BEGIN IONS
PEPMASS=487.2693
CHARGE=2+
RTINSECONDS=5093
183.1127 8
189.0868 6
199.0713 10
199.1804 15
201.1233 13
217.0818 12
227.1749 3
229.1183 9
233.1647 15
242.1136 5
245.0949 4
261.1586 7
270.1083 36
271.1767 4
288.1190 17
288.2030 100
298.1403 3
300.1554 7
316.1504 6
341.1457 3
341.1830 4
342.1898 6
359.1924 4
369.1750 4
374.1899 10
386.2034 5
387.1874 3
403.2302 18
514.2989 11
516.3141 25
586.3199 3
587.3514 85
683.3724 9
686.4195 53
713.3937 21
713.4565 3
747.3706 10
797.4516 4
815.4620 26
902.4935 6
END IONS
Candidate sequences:
- ASEVALDLR | 0.99
Theoretical neutral mass: 972.5240 Da
Precursor mass error: +0.0 ppm
Share of listed intensity explained: 77%
Protein match: Bifunctional purine biosynthesis protein PurH (purH, Q8KFK6)
Residues: 455-463
Species: Chlorobaculum tepidum
Measured neutral mass: 972.524 Da
Residues whose order the peaks leave open: L8-R9
Matched peaks: 189.0868 internal SE-CO | 199.0713 internal SE-H2O | 201.1233 internal EV-CO | 217.0818 internal SE | 229.1183 internal EV | 270.1083 b3-H2O | 271.1767 y2-NH3 | 288.1190 b3 | 288.2030 y2 | 298.1403 internal SEV-H2O | 300.1554 internal EVA | 316.1504 internal SEV | 359.1924 a4 | 369.1750 b4-H2O | 386.2034 y3-NH3 | 387.1874 b4 | 403.2302 y3 | 516.3141 y4 | 587.3514 y5 | 686.4195 y6 | 797.4516 y7-H2O | 815.4620 y7 | 902.4935 y8

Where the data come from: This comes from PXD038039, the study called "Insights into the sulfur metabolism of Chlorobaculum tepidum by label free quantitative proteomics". In terms of species, the sample is from Chlorobaculum tepidum TLS. Sample conditions: material: whole cell lysate; time: 40 hours post incubation. Enzyme: trypsin. These are HCD spectra.